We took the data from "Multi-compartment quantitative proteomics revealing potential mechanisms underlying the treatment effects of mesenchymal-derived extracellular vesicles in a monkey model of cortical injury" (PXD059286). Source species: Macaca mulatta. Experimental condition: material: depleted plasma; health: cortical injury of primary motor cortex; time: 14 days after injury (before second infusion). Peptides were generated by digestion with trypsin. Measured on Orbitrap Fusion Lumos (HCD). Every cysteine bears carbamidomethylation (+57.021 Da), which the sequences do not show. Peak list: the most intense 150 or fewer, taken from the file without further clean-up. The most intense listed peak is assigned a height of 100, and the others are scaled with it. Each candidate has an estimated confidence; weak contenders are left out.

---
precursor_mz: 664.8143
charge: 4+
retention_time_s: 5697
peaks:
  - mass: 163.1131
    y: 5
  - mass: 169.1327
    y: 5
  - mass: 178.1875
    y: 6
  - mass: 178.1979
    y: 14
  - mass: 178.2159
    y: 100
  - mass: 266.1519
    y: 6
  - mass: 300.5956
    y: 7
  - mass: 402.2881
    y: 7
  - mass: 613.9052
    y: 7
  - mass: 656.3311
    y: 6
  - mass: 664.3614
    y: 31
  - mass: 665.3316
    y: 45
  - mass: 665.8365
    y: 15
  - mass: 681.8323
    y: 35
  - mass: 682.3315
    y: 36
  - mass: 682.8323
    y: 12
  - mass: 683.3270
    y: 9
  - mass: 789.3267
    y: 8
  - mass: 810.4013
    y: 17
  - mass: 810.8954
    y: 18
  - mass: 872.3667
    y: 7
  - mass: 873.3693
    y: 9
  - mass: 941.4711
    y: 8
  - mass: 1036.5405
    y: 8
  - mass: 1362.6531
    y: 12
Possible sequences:
  MHSVNGYTFGSLPGLSMCAEDRVK - 0.60
  something else - 0.40
Observed mass: 2655.228 Da
Marked peaks:
* 402.2881 = y3
* 681.8323 = y12^2
* 682.3315 = y12^2 isotope
* 682.8323 = y12^2 2nd isotope
* 789.3267 = b7
* 810.4013 = y15^2
* 872.3667 = b8-H2O
* 873.3693 = b8-NH3
* 1362.6531 = y12